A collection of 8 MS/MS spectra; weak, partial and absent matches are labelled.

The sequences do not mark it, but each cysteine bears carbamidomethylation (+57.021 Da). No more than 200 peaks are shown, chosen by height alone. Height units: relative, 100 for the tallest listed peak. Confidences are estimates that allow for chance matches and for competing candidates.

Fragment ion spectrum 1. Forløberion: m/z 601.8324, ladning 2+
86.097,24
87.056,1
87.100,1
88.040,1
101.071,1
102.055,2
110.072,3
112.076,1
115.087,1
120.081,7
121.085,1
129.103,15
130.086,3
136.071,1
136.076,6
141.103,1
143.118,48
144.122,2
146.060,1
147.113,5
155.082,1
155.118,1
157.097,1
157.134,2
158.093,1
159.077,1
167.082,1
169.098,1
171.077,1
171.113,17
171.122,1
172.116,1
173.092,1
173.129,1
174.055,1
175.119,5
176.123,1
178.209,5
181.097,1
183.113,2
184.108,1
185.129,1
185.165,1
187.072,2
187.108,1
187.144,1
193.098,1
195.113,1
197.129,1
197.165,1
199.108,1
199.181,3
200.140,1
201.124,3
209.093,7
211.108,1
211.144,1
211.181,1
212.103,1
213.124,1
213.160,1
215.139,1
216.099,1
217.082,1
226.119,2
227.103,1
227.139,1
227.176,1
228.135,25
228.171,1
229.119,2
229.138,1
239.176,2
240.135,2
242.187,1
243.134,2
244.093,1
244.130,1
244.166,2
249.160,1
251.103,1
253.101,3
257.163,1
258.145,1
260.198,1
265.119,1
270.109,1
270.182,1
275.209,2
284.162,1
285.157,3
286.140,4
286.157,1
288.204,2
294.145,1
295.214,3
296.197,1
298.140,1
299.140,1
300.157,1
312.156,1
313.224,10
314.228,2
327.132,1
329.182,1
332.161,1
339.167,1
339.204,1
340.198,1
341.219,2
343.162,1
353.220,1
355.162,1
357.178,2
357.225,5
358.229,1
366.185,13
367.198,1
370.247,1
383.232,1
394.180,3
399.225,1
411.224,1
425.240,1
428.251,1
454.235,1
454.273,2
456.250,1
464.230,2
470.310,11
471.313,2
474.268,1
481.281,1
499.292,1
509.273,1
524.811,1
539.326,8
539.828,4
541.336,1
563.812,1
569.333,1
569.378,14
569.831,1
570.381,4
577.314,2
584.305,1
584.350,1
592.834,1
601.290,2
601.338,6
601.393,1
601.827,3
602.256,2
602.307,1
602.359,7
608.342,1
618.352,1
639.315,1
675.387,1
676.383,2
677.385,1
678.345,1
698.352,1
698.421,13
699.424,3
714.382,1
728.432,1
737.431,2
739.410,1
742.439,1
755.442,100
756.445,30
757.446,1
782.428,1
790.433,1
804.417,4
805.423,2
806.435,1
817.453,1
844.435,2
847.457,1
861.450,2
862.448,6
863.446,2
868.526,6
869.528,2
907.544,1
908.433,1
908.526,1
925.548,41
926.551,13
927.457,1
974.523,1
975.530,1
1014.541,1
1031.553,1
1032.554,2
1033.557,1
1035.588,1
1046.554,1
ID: [+42.0106]-KGEIGEISSLK
Estimated confidence: fairly high
Peak labels:
m/z 86.097: L/I immonium
m/z 87.100: L/I immonium 13C
m/z 102.055: E immonium
m/z 129.103: y1-H2O
m/z 130.086: y1-NH3
m/z 143.118: a1
m/z 144.122: a1 13C
m/z 147.113: y1
m/z 171.113: b1
m/z 172.116: b1 13C
m/z 200.140: a2
m/z 211.108: b2-NH3
m/z 228.135: b2
m/z 229.138: b2 13C
m/z 242.187: y2-H2O
m/z 260.198: y2
m/z 300.157: int GEI
m/z 329.182: a3
m/z 339.167: b3-H2O
m/z 357.178: b3
m/z 509.273: b5-H2O
m/z 592.834: precursor-H2O++
m/z 601.827: precursor++
m/z 676.383: y6
m/z 677.385: y6 13C
m/z 1014.541: y10-H2O
m/z 1032.554: y10
m/z 1033.557: y10 13C

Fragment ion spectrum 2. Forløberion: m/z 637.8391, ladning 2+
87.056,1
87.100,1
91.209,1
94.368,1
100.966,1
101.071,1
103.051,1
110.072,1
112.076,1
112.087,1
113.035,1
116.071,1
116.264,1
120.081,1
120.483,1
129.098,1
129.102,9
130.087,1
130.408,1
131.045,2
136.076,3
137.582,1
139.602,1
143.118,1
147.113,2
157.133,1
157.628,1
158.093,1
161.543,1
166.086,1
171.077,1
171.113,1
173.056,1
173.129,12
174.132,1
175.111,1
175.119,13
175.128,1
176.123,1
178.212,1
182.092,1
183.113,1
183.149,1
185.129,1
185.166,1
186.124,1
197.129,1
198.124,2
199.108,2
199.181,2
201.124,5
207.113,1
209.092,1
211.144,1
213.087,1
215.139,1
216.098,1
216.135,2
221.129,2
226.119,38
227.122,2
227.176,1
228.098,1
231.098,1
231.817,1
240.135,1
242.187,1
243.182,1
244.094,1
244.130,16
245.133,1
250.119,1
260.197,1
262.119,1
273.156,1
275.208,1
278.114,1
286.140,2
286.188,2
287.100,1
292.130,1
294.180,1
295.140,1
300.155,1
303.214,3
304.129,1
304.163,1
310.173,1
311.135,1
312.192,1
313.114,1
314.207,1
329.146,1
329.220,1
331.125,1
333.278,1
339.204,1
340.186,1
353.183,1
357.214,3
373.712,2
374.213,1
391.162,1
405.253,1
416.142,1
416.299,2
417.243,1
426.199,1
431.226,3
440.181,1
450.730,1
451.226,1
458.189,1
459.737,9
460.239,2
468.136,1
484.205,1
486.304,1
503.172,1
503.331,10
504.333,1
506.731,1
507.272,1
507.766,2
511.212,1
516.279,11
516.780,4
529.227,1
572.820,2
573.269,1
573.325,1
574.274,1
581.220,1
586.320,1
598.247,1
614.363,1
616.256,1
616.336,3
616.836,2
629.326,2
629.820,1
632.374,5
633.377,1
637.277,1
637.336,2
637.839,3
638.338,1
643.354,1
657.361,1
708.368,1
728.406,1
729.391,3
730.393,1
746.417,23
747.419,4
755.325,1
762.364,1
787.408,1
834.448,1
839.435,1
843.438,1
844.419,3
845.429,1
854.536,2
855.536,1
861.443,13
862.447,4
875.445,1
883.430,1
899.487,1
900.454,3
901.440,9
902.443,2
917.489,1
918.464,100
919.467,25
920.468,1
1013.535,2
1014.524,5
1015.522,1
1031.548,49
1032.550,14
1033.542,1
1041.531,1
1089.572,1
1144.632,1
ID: [+42.0106]-SILGDNESIKR with an M+1 precursor
Estimated confidence: fairly high
Peak labels:
m/z 87.056: N immonium
m/z 112.087: R-NH3 immonium
m/z 143.118: int LG-CO
m/z 158.093: y1-NH3
m/z 171.113: int LG
m/z 173.056: int GD
m/z 173.129: int SI-CO
m/z 174.132: int SI-CO 13C
m/z 175.119: y1
m/z 176.123: y1 13C
m/z 183.113: int SI-H2O
m/z 199.181: int IL-CO
m/z 201.124: int SI
m/z 215.139: a2
m/z 216.098: int NE-CO
m/z 227.176: int IL
m/z 242.187: int IK
m/z 244.094: int NE
m/z 286.140: int LGD
m/z 286.188: y2-NH3
m/z 287.100: int GDN
m/z 303.214: y2
m/z 313.114: int NES-H2O
m/z 329.220: int SIK
m/z 331.125: int NES
m/z 373.712: y6++
m/z 374.213: y6++ 13C
m/z 416.142: int GDNE
m/z 416.299: y3
m/z 431.226: y7++
m/z 450.730: y8-H2O++
m/z 451.226: y8-NH3++
m/z 459.737: y8++
m/z 460.239: y8++ 13C
m/z 486.304: y4-NH3
m/z 503.331: y4
m/z 504.333: y4 13C
m/z 507.272: y9-H2O++
m/z 507.766: y9-NH3++
m/z 516.279: y9++
m/z 516.780: y9++ 13C
m/z 572.820: y10++
m/z 573.325: y10++ 13C
m/z 614.363: y5-H2O
m/z 632.374: y5
m/z 633.377: y5 13C
m/z 637.336: precursor++
m/z 637.839: precursor++ 13C
m/z 638.338: precursor++ 13C2
m/z 728.406: y6-H2O
m/z 729.391: y6-NH3
m/z 730.393: y6-NH3 13C
m/z 746.417: y6
m/z 747.419: y6 13C
m/z 843.438: y7-H2O
m/z 844.419: y7-NH3
m/z 845.429: y7-NH3 13C
m/z 861.443: y7
m/z 862.447: y7 13C
m/z 900.454: y8-H2O
m/z 901.440: y8-NH3
m/z 902.443: y8-NH3 13C
m/z 918.464: y8
m/z 919.467: y8 13C
m/z 920.468: y8 13C2
m/z 1013.535: y9-H2O
m/z 1014.524: y9-NH3
m/z 1015.522: y9-NH3 13C
m/z 1031.548: y9
m/z 1032.550: y9 13C
m/z 1033.542: y9 13C2
m/z 1144.632: y10

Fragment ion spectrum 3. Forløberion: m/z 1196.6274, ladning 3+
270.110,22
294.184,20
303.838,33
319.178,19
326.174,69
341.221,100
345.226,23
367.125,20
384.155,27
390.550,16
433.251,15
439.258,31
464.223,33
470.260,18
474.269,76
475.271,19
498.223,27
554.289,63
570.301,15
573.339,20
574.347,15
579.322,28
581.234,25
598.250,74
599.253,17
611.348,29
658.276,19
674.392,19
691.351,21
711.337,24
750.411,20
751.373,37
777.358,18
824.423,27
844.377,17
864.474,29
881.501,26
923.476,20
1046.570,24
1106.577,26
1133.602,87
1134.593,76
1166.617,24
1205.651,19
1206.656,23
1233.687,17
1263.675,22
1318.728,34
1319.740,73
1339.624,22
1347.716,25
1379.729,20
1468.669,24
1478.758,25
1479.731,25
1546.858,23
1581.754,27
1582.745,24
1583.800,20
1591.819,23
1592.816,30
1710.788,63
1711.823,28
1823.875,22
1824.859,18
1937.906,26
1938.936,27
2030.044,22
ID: not identified

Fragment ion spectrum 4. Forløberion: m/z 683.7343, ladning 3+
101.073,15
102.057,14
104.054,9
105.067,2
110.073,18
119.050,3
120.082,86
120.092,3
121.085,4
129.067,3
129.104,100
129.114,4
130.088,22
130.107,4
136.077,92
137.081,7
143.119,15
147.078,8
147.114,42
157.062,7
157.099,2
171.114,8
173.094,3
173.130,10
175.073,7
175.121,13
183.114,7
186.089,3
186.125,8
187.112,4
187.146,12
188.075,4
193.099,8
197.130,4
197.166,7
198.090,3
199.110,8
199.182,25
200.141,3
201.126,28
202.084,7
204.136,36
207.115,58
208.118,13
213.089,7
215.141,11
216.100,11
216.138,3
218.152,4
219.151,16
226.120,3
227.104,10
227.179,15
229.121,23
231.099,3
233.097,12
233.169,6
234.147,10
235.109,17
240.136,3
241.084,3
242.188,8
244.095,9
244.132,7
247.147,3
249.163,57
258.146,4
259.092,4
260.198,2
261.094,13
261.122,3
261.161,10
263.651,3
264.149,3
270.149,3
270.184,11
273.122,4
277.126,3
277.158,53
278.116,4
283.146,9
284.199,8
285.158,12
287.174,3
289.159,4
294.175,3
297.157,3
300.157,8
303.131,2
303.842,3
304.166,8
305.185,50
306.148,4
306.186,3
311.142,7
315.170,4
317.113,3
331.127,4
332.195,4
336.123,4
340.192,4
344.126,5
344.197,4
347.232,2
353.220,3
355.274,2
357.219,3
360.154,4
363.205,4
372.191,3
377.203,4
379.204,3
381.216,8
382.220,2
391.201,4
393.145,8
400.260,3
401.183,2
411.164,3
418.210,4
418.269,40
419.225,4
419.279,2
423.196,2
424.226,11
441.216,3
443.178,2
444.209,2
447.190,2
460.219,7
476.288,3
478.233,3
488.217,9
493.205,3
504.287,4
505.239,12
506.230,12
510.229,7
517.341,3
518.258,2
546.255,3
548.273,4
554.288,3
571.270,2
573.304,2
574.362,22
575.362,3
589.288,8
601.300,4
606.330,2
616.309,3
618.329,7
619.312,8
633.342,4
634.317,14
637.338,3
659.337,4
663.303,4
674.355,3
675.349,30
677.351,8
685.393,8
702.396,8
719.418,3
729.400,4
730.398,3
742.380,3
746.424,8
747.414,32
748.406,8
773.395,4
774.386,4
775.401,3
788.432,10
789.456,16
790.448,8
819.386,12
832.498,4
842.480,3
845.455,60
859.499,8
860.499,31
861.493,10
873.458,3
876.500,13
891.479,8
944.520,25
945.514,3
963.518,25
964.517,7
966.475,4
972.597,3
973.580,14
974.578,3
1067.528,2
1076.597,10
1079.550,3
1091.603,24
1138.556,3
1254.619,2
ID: IKN[+0.9840]GYGILIISSSQGVITGK
Estimated confidence: high
Peak labels:
m/z 101.073: Q immonium
m/z 129.104: y1-H2O
m/z 130.088: y1-NH3
m/z 130.107: y1-H2O 13C
m/z 136.077: Y immonium
m/z 137.081: Y immonium 13C
m/z 147.114: y1
m/z 186.125: y2-H2O
m/z 187.112: y2-NH3
m/z 199.110: b4-NH3++
m/z 201.126: y4-NH3++
m/z 204.136: y2
m/z 242.188: b2
m/z 270.184: int GVI
m/z 273.122: int SQG
m/z 278.116: int GYG
m/z 284.199: int GIL
m/z 285.158: int QGV
m/z 287.174: y3-H2O
m/z 289.159: b5++
m/z 303.131: int SSQ
m/z 305.185: y3
m/z 306.186: y3 13C
m/z 336.123: int N[+0.9840]GY
m/z 340.192: b3-NH3
m/z 357.219: b3
m/z 360.154: int SSQG
m/z 372.191: int SQGV
m/z 391.201: int GYGI
m/z 393.145: int N[+0.9840]GYG
m/z 400.260: y4-H2O
m/z 418.269: y4
m/z 419.279: y4 13C
m/z 517.341: y5
m/z 574.362: y6
m/z 575.362: y6 13C
m/z 606.330: a6
m/z 616.309: b6-H2O
m/z 634.317: b6
m/z 685.393: y7-NH3
m/z 719.418: a7
m/z 729.400: b7-H2O
m/z 730.398: b7-H2O 13C
m/z 747.414: b7
m/z 748.406: b7 13C
m/z 789.456: y8
m/z 790.448: y8 13C
m/z 832.498: a8
m/z 842.480: b8-H2O
m/z 860.499: b8
m/z 861.493: b8 13C
m/z 876.500: y9
m/z 963.518: y10
m/z 964.517: y10 13C
m/z 973.580: b9
m/z 974.578: b9 13C
m/z 1076.597: y11

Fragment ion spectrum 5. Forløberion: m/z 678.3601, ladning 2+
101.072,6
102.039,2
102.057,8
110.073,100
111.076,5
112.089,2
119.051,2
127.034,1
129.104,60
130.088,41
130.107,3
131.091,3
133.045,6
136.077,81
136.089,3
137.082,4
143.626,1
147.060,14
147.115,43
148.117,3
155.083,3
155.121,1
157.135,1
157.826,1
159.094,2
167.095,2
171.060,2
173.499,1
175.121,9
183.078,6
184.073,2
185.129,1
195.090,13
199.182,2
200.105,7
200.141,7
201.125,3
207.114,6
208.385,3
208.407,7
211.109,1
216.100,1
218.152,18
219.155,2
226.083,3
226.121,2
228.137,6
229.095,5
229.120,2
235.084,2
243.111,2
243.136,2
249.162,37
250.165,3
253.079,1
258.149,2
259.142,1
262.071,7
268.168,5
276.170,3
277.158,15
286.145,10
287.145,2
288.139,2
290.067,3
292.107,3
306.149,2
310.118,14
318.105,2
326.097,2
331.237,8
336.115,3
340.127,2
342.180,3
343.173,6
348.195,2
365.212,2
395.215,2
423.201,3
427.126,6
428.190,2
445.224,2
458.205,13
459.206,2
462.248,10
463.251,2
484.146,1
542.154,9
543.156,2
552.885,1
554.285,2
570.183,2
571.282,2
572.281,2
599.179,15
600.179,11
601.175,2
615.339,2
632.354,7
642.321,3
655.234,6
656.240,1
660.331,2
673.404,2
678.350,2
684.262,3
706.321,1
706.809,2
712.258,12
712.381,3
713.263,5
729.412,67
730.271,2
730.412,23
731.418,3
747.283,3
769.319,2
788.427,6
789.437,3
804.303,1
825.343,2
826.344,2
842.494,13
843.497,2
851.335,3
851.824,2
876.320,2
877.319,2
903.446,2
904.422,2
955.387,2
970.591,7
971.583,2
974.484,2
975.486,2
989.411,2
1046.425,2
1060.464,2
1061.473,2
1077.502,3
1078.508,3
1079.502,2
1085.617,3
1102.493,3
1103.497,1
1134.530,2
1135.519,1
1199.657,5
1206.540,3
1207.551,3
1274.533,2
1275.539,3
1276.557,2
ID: [+42.0106]-E[-18.0106]NDKLPGIWTR with an M+3 precursor
Estimated confidence: fairly high
Peak labels:
m/z 112.089: R-NH3 immonium
m/z 159.094: W immonium
m/z 175.121: y1
m/z 259.142: y2-NH3
m/z 276.170: y2
m/z 365.212: y6++
m/z 445.224: y3-NH3
m/z 462.248: y3
m/z 463.251: y3 13C
m/z 615.339: y5-NH3
m/z 632.354: y5
m/z 712.381: y6-NH3
m/z 729.412: y6
m/z 730.412: y6 13C
m/z 731.418: y6 13C2
m/z 842.494: y7
m/z 843.497: y7 13C
m/z 970.591: y8
m/z 971.583: y8 13C
m/z 1085.617: y9
m/z 1199.657: y10

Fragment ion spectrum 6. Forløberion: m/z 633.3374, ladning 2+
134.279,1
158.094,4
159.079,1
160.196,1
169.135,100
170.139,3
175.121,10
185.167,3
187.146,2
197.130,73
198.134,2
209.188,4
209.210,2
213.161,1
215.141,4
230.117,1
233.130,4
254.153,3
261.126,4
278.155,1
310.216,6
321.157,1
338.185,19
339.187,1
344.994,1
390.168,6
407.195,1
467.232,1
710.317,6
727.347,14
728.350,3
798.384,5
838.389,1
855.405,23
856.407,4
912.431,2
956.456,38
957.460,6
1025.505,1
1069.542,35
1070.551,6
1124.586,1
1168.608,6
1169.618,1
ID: no reliable match

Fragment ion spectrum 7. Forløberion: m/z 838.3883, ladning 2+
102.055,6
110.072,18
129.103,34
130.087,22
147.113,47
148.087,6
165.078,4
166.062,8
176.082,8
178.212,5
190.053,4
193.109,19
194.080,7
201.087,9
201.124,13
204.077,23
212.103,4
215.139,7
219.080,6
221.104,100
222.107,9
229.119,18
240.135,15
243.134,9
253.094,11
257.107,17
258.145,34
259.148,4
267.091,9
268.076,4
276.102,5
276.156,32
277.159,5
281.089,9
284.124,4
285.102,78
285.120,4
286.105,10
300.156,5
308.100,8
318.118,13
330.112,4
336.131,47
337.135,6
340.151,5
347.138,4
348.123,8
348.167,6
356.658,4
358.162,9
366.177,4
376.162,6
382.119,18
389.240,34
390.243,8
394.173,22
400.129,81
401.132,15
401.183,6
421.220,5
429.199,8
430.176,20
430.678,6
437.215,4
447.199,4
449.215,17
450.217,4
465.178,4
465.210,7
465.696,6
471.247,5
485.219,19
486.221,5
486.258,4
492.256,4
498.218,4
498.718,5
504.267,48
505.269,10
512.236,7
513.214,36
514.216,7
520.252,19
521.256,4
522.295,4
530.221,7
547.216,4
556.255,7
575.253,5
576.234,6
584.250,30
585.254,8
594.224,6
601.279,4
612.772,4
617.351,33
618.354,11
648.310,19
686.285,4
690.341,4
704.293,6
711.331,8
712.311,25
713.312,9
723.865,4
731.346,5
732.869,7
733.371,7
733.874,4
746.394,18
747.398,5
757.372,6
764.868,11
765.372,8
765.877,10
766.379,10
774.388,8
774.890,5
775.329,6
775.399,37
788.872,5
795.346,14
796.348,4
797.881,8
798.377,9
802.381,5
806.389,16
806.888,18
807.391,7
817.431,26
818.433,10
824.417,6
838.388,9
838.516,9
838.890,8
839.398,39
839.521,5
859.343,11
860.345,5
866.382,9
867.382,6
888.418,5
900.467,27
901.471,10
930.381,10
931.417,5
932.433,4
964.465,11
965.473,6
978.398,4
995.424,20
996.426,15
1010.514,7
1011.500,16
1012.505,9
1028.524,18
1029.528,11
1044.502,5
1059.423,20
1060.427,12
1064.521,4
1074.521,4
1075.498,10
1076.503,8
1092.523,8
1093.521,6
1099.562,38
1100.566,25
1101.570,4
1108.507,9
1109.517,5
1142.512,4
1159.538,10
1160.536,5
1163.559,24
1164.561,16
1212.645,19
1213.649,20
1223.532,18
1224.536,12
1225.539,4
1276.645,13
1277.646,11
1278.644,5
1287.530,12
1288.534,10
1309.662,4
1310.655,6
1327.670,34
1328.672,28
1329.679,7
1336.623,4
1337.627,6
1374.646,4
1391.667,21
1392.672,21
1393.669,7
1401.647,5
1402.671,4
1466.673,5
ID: M[+15.9949]HDLAQM[+15.9949]AEIDLEK
Estimated confidence: high
Peak labels:
m/z 102.055: E immonium
m/z 110.072: H immonium
m/z 129.103: y1-H2O
m/z 130.087: y1-NH3
m/z 147.113: y1
m/z 201.087: int AE
m/z 201.124: int DL-CO
m/z 215.139: int EI-CO
m/z 219.080: int M[+15.9949]A
m/z 221.104: b2-CH4SO
m/z 222.107: b2-CH4SO 13C
m/z 229.119: int DL
m/z 243.134: int EI
m/z 253.094: int HD
m/z 257.107: a2
m/z 258.145: y2-H2O
m/z 259.148: y2-H2O 13C
m/z 267.091: b2-H2O
m/z 276.102: int QM[+15.9949]
m/z 276.156: y2
m/z 277.159: y2 13C
m/z 285.102: b2
m/z 286.105: b2 13C
m/z 300.156: int DLA
m/z 330.112: int M[+15.9949]AE-H2O
m/z 336.131: b3-CH4SO
m/z 337.135: b3-CH4SO 13C
m/z 340.151: int EID-H2O
m/z 347.138: int AQM[+15.9949]
m/z 348.123: int M[+15.9949]AE
m/z 358.162: int EID
m/z 366.177: int HDL
m/z 382.119: b3-H2O
m/z 389.240: y3
m/z 390.243: y3 13C
m/z 400.129: b3
m/z 401.132: b3 13C
m/z 429.199: int AEID
m/z 430.176: b7++
m/z 430.678: b7++ 13C
m/z 437.215: int HDLA
m/z 449.215: b4-CH4SO
m/z 450.217: b4-CH4SO 13C
m/z 465.696: b8++
m/z 471.247: int EIDL
m/z 485.219: a4
m/z 486.221: a4 13C
m/z 486.258: y4-H2O
m/z 504.267: y4
m/z 505.269: y4 13C
m/z 513.214: b4
m/z 514.216: b4 13C
m/z 520.252: b5-CH4SO
m/z 521.256: b5-CH4SO 13C
m/z 530.221: b9++
m/z 556.255: a5
m/z 584.250: b5
m/z 585.254: b5 13C
m/z 617.351: y5
m/z 618.354: y5 13C
m/z 648.310: b6-CH4SO
m/z 712.311: b6
m/z 713.312: b6 13C
m/z 732.869: y13-CH4SO++
m/z 733.371: y13-CH4SO++ 13C
m/z 733.874: y13-CH4SO++ 13C2
m/z 746.394: y6
m/z 747.398: y6 13C
m/z 764.868: y13++
m/z 765.372: y13++ 13C
m/z 765.877: y13++ 13C2
m/z 766.379: y13++ 13C3
m/z 795.346: b7-CH4SO
m/z 796.348: b7-CH4SO 13C
m/z 806.389: precursor-CH4SO++
m/z 806.888: precursor-CH4SO++ 13C
m/z 807.391: precursor-CH4SO++ 13C2
m/z 817.431: y7
m/z 818.433: y7 13C
m/z 838.388: precursor++
m/z 838.890: precursor++ 13C
m/z 859.343: b7
m/z 860.345: b7 13C
m/z 866.382: b8-CH4SO
m/z 867.382: b8-CH4SO 13C
m/z 900.467: y8-CH4SO
m/z 901.471: y8-CH4SO 13C
m/z 930.381: b8
m/z 964.465: y8
m/z 965.473: y8 13C
m/z 995.424: b9-CH4SO
m/z 996.426: b9-CH4SO 13C
m/z 1028.524: y9-CH4SO
m/z 1029.528: y9-CH4SO 13C
m/z 1059.423: b9
m/z 1060.427: b9 13C
m/z 1074.521: y9-H2O
m/z 1075.498: y9-NH3
m/z 1076.503: y9-NH3 13C
m/z 1092.523: y9
m/z 1093.521: y9 13C
m/z 1099.562: y10-CH4SO
m/z 1100.566: y10-CH4SO 13C
m/z 1101.570: y10-CH4SO 13C2
m/z 1108.507: b10-CH4SO
m/z 1109.517: b10-CH4SO 13C
m/z 1163.559: y10
m/z 1164.561: y10 13C
m/z 1212.645: y11-CH4SO
m/z 1213.649: y11-CH4SO 13C
m/z 1223.532: b11-CH4SO
m/z 1224.536: b11-CH4SO 13C
m/z 1225.539: b11-CH4SO 13C2
m/z 1276.645: y11
m/z 1277.646: y11 13C
m/z 1278.644: y11 13C2
m/z 1287.530: b11
m/z 1288.534: b11 13C
m/z 1327.670: y12-CH4SO
m/z 1328.672: y12-CH4SO 13C
m/z 1329.679: y12-CH4SO 13C2
m/z 1336.623: b12-CH4SO
m/z 1337.627: b12-CH4SO 13C
m/z 1374.646: y12-NH3
m/z 1391.667: y12
m/z 1392.672: y12 13C
m/z 1393.669: y12 13C2

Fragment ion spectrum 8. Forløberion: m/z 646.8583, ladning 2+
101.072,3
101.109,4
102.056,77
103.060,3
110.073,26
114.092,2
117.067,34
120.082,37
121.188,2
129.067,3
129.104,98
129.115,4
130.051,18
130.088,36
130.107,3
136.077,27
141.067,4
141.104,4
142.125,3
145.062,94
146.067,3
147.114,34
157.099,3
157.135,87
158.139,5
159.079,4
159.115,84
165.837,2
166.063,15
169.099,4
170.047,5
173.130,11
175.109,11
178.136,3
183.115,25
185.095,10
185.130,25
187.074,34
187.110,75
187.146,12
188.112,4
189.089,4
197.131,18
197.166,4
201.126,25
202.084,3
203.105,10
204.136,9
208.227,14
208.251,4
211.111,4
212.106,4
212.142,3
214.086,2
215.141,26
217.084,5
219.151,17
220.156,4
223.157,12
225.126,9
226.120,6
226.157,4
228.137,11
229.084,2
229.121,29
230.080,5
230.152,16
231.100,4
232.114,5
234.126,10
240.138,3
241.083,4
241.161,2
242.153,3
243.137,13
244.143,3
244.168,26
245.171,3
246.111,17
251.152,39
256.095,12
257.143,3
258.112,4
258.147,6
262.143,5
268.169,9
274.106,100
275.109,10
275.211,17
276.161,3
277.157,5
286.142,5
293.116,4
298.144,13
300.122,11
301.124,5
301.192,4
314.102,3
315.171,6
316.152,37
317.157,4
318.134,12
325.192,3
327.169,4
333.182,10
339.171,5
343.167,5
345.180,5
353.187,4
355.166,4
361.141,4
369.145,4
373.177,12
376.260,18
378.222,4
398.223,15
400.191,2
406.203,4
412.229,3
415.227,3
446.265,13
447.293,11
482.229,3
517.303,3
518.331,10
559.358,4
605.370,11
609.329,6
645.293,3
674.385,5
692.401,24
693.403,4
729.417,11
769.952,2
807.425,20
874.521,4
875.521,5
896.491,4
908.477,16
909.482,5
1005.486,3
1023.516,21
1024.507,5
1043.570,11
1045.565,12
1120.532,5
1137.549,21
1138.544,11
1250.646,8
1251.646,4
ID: none found

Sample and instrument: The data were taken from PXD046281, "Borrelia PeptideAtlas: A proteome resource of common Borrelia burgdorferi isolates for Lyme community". The sample is from Borreliella burgdorferi. Cultured spirochetes; membrane proteins enriched by surface biotinylation, total proteome fractionated by high pH reversed-phase chromatography; tryptic digests analysed by LC-MS/MS (Q Exactive and other instruments).